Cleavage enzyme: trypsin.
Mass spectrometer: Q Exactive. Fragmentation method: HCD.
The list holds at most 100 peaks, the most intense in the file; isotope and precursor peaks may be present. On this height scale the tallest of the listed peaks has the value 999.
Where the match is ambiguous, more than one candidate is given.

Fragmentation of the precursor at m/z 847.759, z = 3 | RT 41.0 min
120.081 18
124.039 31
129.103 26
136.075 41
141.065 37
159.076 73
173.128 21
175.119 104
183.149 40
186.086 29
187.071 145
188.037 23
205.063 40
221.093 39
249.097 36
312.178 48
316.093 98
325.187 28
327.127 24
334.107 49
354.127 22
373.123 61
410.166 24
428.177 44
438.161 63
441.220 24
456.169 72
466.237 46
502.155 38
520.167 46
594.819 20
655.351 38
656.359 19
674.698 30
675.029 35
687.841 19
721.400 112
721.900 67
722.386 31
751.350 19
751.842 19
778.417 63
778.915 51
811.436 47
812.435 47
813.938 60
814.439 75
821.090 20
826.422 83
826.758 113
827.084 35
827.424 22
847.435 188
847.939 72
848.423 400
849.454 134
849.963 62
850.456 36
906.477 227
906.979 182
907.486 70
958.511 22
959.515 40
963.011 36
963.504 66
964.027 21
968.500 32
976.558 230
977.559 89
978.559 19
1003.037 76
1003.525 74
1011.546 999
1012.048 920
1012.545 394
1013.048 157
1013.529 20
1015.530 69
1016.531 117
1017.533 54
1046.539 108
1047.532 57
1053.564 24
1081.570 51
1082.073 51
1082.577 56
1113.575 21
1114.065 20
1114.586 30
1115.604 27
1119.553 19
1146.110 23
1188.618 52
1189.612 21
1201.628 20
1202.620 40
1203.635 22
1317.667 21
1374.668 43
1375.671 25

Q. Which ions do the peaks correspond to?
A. y1 +R 175.12, y8 976.56, y10 +PN(deam) 1188.62, y10++ 594.82, y12++ +PR 721.40, y13++ +N 778.42, y14++ +A 813.94, y15++ +A 849.45, y16++ +N 906.48, y17++ +L 963.01, y18++ +P 1011.55, y20++ +GM(ox) 1113.58, b2 +GE 187.07, b5 +EGM(ox) 520.17, y8-NH3 959.52, y18-NH3++ 1003.04, y20-CH4SO++ 1081.57, b5-CH4SO 456.17, b5-H2O 502.16, a2 159.08, precursor-CH4SO+++ 826.42, NA internal 186.09, GM(ox) internal 205.06, YG internal 221.09, EGM(ox)-H2O internal 316.09, PLN internal 325.19, PN(deam)N internal 327.13, EGM(ox) internal 334.11, PRPN(deam) internal 466.24, immonium Y 136.08, y12++ isotope 721.90, y13++ isotope 778.92, y14++ isotope 814.44, precursor-CH4SO+++ isotope 826.76, y15++ isotope 849.96, y16++ isotope 906.98, y16++ 2nd isotope 907.49, y8 isotope 977.56, y8 2nd isotope 978.56, y18++ isotope 1012.05, y18++ 2nd isotope 1012.55, y18++ 3rd isotope 1013.05, y20-CH4SO++ isotope 1082.07, y20-CH4SO++ 2nd isotope 1082.58, y10 isotope 1189.61

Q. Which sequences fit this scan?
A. {"GEEGM(ox)PLNAANPRPN(deam)NIYGQIIR": 0.95}

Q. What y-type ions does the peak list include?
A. y1, y8, y10, y12, y13, y14, y15, y16, y17, y18 and y20.

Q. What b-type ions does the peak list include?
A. b2 and b5.